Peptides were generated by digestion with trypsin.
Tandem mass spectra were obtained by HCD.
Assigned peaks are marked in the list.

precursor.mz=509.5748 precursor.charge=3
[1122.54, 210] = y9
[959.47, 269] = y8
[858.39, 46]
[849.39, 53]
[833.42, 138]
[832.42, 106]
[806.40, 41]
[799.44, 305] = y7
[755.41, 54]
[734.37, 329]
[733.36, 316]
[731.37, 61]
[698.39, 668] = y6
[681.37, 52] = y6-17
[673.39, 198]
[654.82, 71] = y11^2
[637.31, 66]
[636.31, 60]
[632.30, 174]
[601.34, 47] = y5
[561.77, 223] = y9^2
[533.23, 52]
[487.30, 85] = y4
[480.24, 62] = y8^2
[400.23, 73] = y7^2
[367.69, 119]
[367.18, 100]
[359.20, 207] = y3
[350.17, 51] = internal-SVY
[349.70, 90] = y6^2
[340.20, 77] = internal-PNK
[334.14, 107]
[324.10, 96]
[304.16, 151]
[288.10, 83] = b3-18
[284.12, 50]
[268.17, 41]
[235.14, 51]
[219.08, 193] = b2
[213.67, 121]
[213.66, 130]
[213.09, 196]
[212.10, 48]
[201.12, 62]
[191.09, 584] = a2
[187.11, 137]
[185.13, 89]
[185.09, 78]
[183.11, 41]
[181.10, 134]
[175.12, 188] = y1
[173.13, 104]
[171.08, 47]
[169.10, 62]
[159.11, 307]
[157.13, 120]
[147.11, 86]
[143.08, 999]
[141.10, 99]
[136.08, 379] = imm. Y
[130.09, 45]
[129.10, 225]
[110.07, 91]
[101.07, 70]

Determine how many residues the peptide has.
Peptide length = 13 residues.

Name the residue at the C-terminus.
Arginine (R)

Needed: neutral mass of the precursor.
Mass (neutral) 1525.703 Da, computed as (m/z − 1.00728) × 3.

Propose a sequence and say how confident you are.
SMSVYC[Carbamidomethyl]TPNKPSR (confident)

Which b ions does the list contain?
b2.

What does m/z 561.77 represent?
m/z 561.77, ion y9^2, the last 9 residues (YCTPNKPSR), charge 2+.

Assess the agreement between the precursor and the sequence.
By calculation the m/z is 509.5745, which means an error of +0.5 ppm.